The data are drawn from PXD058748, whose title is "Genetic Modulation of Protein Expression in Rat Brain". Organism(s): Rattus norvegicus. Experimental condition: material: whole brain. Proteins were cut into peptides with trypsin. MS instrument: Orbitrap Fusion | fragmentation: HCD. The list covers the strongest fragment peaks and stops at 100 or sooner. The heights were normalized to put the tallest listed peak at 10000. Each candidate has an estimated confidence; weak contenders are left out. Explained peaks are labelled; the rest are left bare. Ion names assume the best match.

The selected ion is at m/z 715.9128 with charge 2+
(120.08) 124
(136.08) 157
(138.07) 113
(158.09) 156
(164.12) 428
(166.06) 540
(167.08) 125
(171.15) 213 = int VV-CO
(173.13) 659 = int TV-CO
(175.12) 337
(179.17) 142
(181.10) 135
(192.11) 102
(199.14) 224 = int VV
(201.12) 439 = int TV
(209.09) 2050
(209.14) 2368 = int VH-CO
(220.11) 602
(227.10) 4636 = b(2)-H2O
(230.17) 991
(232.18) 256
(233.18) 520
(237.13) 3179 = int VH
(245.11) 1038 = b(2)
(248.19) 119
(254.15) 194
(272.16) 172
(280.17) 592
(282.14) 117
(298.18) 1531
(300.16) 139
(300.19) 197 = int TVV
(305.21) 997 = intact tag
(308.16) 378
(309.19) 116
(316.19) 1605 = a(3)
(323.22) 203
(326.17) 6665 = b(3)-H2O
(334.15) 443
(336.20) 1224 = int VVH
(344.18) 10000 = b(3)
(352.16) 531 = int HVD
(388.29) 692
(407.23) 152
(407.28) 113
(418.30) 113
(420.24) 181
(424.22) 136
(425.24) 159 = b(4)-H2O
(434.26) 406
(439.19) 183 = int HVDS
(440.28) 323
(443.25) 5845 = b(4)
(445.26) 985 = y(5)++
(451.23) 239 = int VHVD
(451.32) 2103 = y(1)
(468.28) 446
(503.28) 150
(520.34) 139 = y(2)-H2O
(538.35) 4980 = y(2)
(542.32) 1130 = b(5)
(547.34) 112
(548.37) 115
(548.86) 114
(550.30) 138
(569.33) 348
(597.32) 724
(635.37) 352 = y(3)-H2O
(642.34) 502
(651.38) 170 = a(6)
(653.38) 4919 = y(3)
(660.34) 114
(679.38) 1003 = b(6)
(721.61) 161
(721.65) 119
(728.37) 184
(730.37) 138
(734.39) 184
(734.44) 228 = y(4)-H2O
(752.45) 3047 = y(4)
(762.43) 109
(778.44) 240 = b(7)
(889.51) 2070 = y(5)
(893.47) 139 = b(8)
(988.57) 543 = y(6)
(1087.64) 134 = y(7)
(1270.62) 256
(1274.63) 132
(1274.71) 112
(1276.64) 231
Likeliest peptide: [Acetyl]-TTVVVHVDSK[TMTpro]
Certainty: 0.99
Modifications: acetylation on the N-terminus and a TMTpro tag on K10; Calculated monoisotopic mass: 1429.8101 Da; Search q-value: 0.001; Protein match: DDB1 and CUL4 associated factor 1 (Dcaf1, A0ABK0LL35); Precursor neutral mass: 1429.811 Da